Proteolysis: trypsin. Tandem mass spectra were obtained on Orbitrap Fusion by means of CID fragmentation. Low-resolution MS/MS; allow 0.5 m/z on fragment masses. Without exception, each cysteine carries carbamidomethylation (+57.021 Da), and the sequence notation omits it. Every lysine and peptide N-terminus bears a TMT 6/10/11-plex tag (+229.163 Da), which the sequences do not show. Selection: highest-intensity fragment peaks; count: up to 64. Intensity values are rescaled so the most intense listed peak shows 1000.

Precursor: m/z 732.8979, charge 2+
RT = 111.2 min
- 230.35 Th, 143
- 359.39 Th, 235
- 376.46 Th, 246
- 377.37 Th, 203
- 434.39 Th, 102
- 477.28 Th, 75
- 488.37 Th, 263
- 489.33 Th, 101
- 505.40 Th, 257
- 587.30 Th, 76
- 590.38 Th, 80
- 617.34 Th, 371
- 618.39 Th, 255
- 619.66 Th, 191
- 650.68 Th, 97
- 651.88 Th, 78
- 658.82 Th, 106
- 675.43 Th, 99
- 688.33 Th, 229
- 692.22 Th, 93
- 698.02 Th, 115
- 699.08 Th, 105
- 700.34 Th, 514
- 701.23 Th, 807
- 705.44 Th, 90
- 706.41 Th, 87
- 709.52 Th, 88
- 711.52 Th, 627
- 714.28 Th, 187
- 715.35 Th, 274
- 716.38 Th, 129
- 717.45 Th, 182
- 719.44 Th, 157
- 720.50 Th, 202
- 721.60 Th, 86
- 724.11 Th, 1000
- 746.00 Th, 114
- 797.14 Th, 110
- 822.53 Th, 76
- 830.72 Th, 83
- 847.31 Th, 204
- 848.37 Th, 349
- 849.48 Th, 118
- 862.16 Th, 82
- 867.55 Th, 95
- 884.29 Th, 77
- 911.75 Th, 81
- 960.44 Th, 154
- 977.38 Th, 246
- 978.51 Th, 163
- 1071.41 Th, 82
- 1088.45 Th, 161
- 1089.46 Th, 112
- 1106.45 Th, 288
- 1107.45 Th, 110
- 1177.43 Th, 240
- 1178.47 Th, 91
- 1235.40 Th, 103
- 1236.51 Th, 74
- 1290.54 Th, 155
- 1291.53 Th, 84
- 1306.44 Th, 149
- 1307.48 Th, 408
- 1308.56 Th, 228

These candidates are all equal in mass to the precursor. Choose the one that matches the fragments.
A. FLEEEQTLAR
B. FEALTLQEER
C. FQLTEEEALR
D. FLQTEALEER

Choose C, FQLTEEEALR. Matching the b and y ions to the spectrum gives 8 for A, 3 for B, 16 for C and 10 for D.

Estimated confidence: 0.99
Fragment assignments: {"359.39": "y3+", "477.28": "a2+", "488.37": "y4+ or b2-NH3+", "505.40": "b2+", "590.38": "a3+", "617.34": "y5+", "701.23": "b4-H2O+", "719.44": "b4+", "724.11": "precursor-H2O++", "847.31": "y7+", "848.37": "b5+", "849.48": "b5+ 13C", "960.44": "y8+", "977.38": "b6+", "978.51": "b6+ 13C", "1088.45": "y9+ or b7-H2O+", "1106.45": "b7+", "1107.45": "b7+ 13C", "1177.43": "b8+", "1178.47": "b8+ 13C", "1290.54": "b9+", "1291.53": "b9+ 13C"}